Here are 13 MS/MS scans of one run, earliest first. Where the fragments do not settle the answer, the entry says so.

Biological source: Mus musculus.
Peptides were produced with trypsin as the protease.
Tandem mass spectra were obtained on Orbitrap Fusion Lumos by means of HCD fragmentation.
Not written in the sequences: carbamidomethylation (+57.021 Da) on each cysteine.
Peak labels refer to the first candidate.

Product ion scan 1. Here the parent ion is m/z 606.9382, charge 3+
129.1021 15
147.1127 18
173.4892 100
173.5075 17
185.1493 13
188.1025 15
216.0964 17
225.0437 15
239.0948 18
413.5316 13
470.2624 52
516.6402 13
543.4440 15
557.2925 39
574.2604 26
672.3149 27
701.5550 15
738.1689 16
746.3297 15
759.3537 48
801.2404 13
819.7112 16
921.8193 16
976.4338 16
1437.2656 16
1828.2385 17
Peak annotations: y1 = 147.1127; y4 = 470.2624; y5 = 557.2925; y6 = 672.3149; y7 = 759.3537; b2 = 216.0964; b7 = 746.3297; y1-H2O = 129.1021; a2 = 188.1025
Possible peptides: {"NTEKDSAADQSDSPPEK": "90%"}
Error: +0.7 ppm; Bonds covered: 7 of 16

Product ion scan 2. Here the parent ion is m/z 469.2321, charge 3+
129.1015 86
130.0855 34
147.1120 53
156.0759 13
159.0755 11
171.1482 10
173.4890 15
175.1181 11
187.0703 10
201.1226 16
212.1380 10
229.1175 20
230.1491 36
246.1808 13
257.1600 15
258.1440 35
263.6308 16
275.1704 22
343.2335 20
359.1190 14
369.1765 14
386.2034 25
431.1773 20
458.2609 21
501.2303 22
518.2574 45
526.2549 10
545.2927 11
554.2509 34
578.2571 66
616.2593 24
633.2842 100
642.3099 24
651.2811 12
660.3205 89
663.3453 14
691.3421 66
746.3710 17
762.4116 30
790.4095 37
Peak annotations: y1 = 147.1120; y2 = 275.1704; y4 = 518.2574; y5 = 633.2842; y6 = 746.3710; b2 = 230.1491; b3 = 343.2335; b4 = 458.2609; b5 = 545.2927; b6 = 660.3205; y1-H2O = 129.1015; y1-NH3 = 130.0855; y2-H2O = 257.1600; y2-NH3 = 258.1440; y3-H2O = 386.2034; y4-NH3 = 501.2303; y5-NH3 = 616.2593; b2-H2O = 212.1380; b6-H2O = 642.3099; internal-ID-CO = 201.1226; internal-ID = 229.1175; internal-DNE = 359.1190; internal-IDSD = 431.1773
Possible peptides: {"TKIDSDLDNEQK": "99%"}
Error: +0.9 ppm; Bonds covered: 9 of 11

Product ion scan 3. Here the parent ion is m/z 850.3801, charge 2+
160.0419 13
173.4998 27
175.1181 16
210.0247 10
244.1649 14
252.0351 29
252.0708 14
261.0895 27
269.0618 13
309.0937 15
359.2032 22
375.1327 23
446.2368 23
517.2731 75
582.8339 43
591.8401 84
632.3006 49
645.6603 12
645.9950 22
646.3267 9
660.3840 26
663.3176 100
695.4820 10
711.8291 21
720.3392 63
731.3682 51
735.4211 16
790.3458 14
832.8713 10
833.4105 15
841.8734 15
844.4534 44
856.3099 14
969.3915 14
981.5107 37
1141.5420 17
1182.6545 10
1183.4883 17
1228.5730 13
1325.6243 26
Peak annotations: y1 = 175.1181; y3 = 359.2032; y4 = 446.2368; y5 = 517.2731; y6 = 632.3006; y7 = 731.3682; y8 = 844.4534; y9 = 981.5107; y10 = 1141.5420; y11 = 1228.5730; y12 = 1325.6243; y12++ = 663.3176; y13++ = 720.3392; b2 = 261.0895; b3 = 375.1327; b7 = 856.3099; b8 = 969.3915; b10 = 1183.4883; y13-NH3++ = 711.8291; p-NH3++ = 841.8734
Possible peptides: {"MENPSCHLVDASPSR": "99%"}
Error: +0.2 ppm; Bonds covered: 12 of 14

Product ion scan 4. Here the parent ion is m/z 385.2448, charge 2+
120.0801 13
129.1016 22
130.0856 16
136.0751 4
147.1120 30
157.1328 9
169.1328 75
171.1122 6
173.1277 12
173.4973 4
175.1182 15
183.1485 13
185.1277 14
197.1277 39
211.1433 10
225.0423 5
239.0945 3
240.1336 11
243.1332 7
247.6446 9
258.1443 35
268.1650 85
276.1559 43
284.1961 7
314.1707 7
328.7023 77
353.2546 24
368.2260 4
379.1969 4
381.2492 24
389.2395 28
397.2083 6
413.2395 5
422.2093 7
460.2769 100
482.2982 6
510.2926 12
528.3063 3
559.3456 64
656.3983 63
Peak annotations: y1 = 147.1120; y2 = 276.1559; y3 = 389.2395; y4 = 460.2769; y5 = 559.3456; y6 = 656.3983; y6++ = 328.7023; b2 = 211.1433; b4 = 381.2492; y1-H2O = 129.1016; y1-NH3 = 130.0856; y2-H2O = 258.1443; a2 = 183.1485; a4 = 353.2546; internal-AI-CO = 157.1328; internal-PV-CO = 169.1328; internal-VA = 171.1122; internal-AI = 185.1277; internal-PV = 197.1277; internal-IE = 243.1332; internal-PVA = 268.1650; internal-VAI = 284.1961; internal-AIE = 314.1707; internal-VAIE = 413.2395; internal-PVAIE = 510.2926
Possible peptides: {"IPVAIEK": "50%", "LPVALEK": "50%"}

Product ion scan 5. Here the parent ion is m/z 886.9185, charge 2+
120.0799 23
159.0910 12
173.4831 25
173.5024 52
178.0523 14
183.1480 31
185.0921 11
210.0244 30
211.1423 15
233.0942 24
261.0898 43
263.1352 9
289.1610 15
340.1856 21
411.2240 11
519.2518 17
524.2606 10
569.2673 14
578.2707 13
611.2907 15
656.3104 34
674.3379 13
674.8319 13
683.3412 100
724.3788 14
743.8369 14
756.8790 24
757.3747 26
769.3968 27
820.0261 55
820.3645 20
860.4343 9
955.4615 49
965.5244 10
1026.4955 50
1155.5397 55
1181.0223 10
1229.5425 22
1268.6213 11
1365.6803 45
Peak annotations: y2 = 289.1610; y4 = 519.2518; y5 = 656.3104; y6 = 769.3968; y8 = 955.4615; y9 = 1026.4955; y10 = 1155.5397; y10++ = 578.2707; y11 = 1268.6213; y12 = 1365.6803; y12++ = 683.3412; y13++ = 756.8790; b2 = 261.0898; y10-H2O++ = 569.2673; y12-H2O++ = 674.3379; y12-NH3++ = 674.8319; a2 = 233.0942; internal-PI-CO = 183.1480; internal-PI = 211.1423; internal-PIE = 340.1856; internal-PIEA = 411.2240; immonium F = 120.0799; y13++ isotope = 757.3747
Possible peptides: {"EMFPIEAGEIHTENR": "99%"}
Error: +1.4 ppm; Bonds covered: 10 of 14

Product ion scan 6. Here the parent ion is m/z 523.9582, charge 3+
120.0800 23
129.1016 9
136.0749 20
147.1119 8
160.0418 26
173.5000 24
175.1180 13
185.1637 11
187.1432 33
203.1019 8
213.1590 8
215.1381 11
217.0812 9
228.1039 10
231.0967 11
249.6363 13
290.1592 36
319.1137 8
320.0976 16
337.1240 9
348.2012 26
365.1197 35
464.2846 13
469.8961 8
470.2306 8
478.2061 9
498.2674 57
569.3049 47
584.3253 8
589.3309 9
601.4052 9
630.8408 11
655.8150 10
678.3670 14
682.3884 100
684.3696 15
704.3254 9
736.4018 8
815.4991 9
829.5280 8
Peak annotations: y1 = 175.1180; y5 = 601.4052; y11++ = 584.3253; y13++ = 678.3670; b2 = 215.1381; a2 = 187.1432
Possible peptides: {"TLSTGGSDLHSILIR": "90%"}
Error: +0.4 ppm; Bonds covered: 4 of 14

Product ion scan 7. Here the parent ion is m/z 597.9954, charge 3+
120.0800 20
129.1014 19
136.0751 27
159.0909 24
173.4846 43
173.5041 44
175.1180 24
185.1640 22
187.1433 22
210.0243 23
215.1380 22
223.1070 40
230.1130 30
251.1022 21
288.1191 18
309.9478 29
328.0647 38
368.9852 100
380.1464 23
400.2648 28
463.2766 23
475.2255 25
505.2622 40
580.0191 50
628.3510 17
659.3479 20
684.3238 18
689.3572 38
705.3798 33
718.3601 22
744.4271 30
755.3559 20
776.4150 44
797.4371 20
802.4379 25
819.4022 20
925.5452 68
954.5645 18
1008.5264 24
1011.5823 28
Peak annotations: y4 = 505.2622; y6 = 705.3798; y7 = 776.4150; b2 = 230.1130; y1-H2O = 129.1014
Possible peptides: {"TQLATLTSSLATVTQEK": "90%"}
Error: +1.0 ppm; Bonds covered: 4 of 16
Likely interfering peptide: SAELPDAVGPIVQLQEK (3+, m/z 598.66): b3 = 288.1191; b7 = 684.3238; y6 = 744.4271; y8 = 954.5645; y9 = 1011.5823

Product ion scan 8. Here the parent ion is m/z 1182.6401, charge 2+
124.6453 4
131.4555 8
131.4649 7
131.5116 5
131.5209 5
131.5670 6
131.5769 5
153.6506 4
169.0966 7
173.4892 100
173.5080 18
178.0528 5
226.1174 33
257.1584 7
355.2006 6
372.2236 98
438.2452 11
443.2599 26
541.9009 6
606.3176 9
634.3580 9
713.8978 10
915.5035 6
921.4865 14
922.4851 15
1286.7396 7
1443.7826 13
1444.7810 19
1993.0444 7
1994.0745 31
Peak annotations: y3 = 372.2236; y4 = 443.2599; y5 = 606.3176; y8 = 921.4865; y18++ = 915.5035; b4 = 438.2452; b15 = 1443.7826; b20 = 1993.0444; y2-H2O = 257.1584; y3-NH3 = 355.2006; b13-H2O++ = 634.3580; b15-NH3++ = 713.8978; internal-AP = 169.0966; internal-PQ = 226.1174; y8 isotope = 922.4851; b15 isotope = 1444.7810
Possible peptides: {"(ac)-AAPRPPPAISVSVSAPAFYAPQK": "90%"}
Error: +0.8 ppm; Bonds covered: 6 of 22

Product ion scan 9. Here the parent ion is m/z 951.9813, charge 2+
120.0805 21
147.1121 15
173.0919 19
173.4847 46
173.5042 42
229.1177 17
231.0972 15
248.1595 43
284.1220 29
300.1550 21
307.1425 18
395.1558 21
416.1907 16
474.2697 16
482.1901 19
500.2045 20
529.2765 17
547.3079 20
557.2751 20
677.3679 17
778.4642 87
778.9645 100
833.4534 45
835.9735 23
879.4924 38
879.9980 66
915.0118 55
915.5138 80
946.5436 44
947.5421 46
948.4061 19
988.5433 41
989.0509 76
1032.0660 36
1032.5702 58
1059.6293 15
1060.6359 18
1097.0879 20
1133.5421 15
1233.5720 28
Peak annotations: y1 = 147.1121; y7 = 948.4061; y10 = 1233.5720; b2 = 229.1177; b3 = 300.1550
Possible peptides: {"EVAVSALTALCSEYYVK": "90%"}
Error: +1.9 ppm; Bonds covered: 5 of 16

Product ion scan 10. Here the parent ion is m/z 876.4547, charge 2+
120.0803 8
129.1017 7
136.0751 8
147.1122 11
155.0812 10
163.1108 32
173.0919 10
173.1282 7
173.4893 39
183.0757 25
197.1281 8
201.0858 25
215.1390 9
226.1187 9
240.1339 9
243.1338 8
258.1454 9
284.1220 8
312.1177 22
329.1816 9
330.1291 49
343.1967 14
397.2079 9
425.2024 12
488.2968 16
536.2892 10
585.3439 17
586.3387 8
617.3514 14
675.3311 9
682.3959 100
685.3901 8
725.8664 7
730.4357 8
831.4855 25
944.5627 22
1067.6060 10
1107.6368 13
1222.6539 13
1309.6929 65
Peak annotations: y1 = 147.1122; y5 = 617.3514; y6 = 730.4357; y7 = 831.4855; y8 = 944.5627; y9 = 1107.6368; y10 = 1222.6539; y11 = 1309.6929; b2 = 201.0858; b3 = 330.1291; y1-H2O = 129.1017; b2-H2O = 183.0757; b3-H2O = 312.1177; b4-H2O = 425.2024; a2 = 173.0919; internal-LT-H2O = 197.1281; internal-LT = 215.1390; internal-EI = 243.1338; immonium Y = 136.0751
Possible peptides: {"EAEISDYLTIEELVK": "99%"}
Error: +4.1 ppm; Bonds covered: 10 of 14

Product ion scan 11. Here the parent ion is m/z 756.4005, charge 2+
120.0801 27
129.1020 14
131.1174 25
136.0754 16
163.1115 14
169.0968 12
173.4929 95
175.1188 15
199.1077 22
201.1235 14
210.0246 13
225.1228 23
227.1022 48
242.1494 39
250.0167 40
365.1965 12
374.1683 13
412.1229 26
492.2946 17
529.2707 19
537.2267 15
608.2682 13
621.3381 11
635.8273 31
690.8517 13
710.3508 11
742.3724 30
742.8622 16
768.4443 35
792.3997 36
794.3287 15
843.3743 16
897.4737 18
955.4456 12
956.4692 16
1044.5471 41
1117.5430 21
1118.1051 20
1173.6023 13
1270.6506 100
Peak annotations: y1 = 175.1188; y4 = 492.2946; y6 = 768.4443; y7 = 897.4737; y8 = 1044.5471; y9 = 1173.6023; y10 = 1270.6506; y10++ = 635.8273; b2 = 242.1494; y11-H2O++ = 690.8517; b2-NH3 = 225.1228; internal-PEF = 374.1683; immonium F = 120.0801; immonium Y = 136.0754
Possible peptides: {"IQPEFEYLGFLR": "99%"}
Error: +2.9 ppm; Bonds covered: 7 of 11

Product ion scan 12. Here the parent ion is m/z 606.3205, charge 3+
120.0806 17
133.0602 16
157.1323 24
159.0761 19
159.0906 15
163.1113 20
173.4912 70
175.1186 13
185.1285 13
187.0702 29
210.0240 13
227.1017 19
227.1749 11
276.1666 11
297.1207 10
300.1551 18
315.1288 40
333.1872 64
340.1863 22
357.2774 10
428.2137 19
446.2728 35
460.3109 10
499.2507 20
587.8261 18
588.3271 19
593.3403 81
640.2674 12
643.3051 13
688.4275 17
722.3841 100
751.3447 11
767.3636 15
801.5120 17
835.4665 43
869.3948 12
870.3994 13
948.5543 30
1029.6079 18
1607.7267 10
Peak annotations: y1 = 175.1186; y2 = 276.1666; y3 = 333.1872; y4 = 446.2728; y5 = 593.3403; y6 = 722.3841; y7 = 835.4665; y8 = 948.5543; y10++ = 587.8261; b2 = 187.0702; b3 = 315.1288; b4 = 428.2137; b5 = 499.2507; b7 = 643.3051; b9 = 869.3948; b3-H2O = 297.1207; a2 = 159.0761; internal-LA-CO = 157.1323; internal-LA = 185.1285; internal-PE = 227.1017; internal-LL = 227.1749; internal-PEL = 340.1863; immonium F = 120.0806; y10++ isotope = 588.3271; b9 isotope = 870.3994
Possible peptides: {"DAQLAGSPELLEFLGTR": "99%"}
Error: +1.6 ppm; Bonds covered: 13 of 16

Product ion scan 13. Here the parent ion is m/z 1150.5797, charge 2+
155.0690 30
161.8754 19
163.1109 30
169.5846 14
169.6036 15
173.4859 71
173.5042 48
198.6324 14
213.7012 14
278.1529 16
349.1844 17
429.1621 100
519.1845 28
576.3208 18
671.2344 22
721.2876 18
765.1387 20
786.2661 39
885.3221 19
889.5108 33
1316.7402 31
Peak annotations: y2 = 278.1529; y3 = 349.1844; y5 = 576.3208; y8 = 889.5108; y12 = 1316.7402; b6 = 671.2344; b7 = 786.2661; b8 = 885.3221; internal-PSED = 429.1621
Possible peptides: {"(pyro)-QDMPSEDVVSLQVSLINLAMK": "90%"}
Error: +0.4 ppm; Bonds covered: 8 of 20